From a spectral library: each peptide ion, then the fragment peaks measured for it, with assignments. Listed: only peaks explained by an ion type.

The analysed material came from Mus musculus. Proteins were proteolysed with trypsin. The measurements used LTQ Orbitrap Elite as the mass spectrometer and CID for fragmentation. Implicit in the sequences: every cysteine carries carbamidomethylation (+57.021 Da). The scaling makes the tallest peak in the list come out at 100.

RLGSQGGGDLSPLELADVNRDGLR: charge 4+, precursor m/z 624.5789
Mz = 262.651 | ab = 3 | id = b5-H2O(2+)
Mz = 271.656 | ab = 2 | id = b5(2+)
Mz = 287.098 | ab = 3 | id = int(GGGD)
Mz = 300.166 | ab = 3 | id = b6(2+)
Mz = 319.671 | ab = 2 | id = b7-H2O(2+)
Mz = 328.678 | ab = 6 | id = b7(2+)
Mz = 348.181 | ab = 2 | id = b8-H2O(2+)
Mz = 357.188 | ab = 5 | id = b8(2+)
Mz = 396.235 | ab = 2 | id = b4-H2O
Mz = 405.696 | ab = 2 | id = b9-H2O(2+)
Mz = 406.188 | ab = 3 | id = b9-NH3(2+)
Mz = 414.247 | ab = 3 | id = b4
Mz = 414.702 | ab = 22 | id = b9(2+)
Mz = 462.239 | ab = 11 | id = b10-H2O(2+)
Mz = 471.244 | ab = 52 | id = b10(2+)
Mz = 489.935 | ab = 31 | id = y13(3+)
Mz = 505.754 | ab = 22 | id = b11-H2O(2+)
Mz = 508.267 | ab = 2 | id = y9(2+)
Mz = 514.759 | ab = 48 | id = b11(2+)
Mz = 518.946 | ab = 13 | id = y14(3+)
Mz = 542.304 | ab = 17 | id = b5
Mz = 556.642 | ab = 6 | id = y15(3+)
Mz = 556.975 | ab = 9 | id = y15(3+)+i
Mz = 564.805 | ab = 3 | id = y10(2+)
Mz = 594.978 | ab = 3 | id = y16(3+)
Mz = 595.315 | ab = 4 | id = y16(3+)+i
Mz = 599.325 | ab = 9 | id = b6
Mz = 613.991 | ab = 7 | id = y17(3+)
Mz = 629.333 | ab = 4 | id = y11(2+)
Mz = 632.999 | ab = 6 | id = y18(3+)
Mz = 652.005 | ab = 15 | id = y19(3+)
Mz = 656.347 | ab = 9 | id = b7
Mz = 685.873 | ab = 3 | id = y12(2+)
Mz = 713.370 | ab = 4 | id = b8
Mz = 734.400 | ab = 100 | id = y13(2+)
Mz = 777.915 | ab = 96 | id = y14(2+)
Mz = 828.394 | ab = 17 | id = b9
Mz = 834.457 | ab = 31 | id = y15(2+)
Mz = 883.465 | ab = 2 | id = b18(2+)
Mz = 891.971 | ab = 13 | id = y16(2+)
Mz = 911.475 | ab = 3 | id = y17-H2O(2+)
Mz = 920.483 | ab = 15 | id = y17(2+)
Mz = 941.482 | ab = 7 | id = b10
Mz = 948.990 | ab = 6 | id = y18(2+)
Mz = 968.491 | ab = 2 | id = y19-H2O(2+)
Mz = 977.502 | ab = 12 | id = y19(2+)
Mz = 1028.513 | ab = 10 | id = b11
How sure: confident

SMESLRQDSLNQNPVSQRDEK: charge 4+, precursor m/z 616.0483
Mz = 219.080 | ab = 6 | id = b2
Mz = 276.155 | ab = 2 | id = y2
Mz = 348.122 | ab = 3 | id = b3
Mz = 352.672 | ab = 1 | id = b6(2+)
Mz = 474.217 | ab = 3 | id = b8(2+)
Mz = 517.732 | ab = 3 | id = b9(2+)
Mz = 536.770 | ab = 2 | id = y9(2+)
Mz = 565.268 | ab = 3 | id = b10-H2O(2+)
Mz = 574.275 | ab = 4 | id = b10(2+)
Mz = 600.800 | ab = 3 | id = y10(2+)
Mz = 631.290 | ab = 1 | id = b11(2+)
Mz = 638.652 | ab = 5 | id = y16(3+)
Mz = 657.823 | ab = 14 | id = y11(2+)
Mz = 676.348 | ab = 4 | id = y17(3+)
Mz = 705.358 | ab = 20 | id = y18(3+)
Mz = 714.366 | ab = 6 | id = y12(2+)
Mz = 729.350 | ab = 4 | id = b19(3+)
Mz = 748.373 | ab = 100 | id = y19(3+)
Mz = 757.880 | ab = 5 | id = y13(2+)
Mz = 792.052 | ab = 1 | id = y20(3+)
Mz = 815.396 | ab = 2 | id = y14(2+)
Mz = 879.426 | ab = 2 | id = y15(2+)
How sure: confident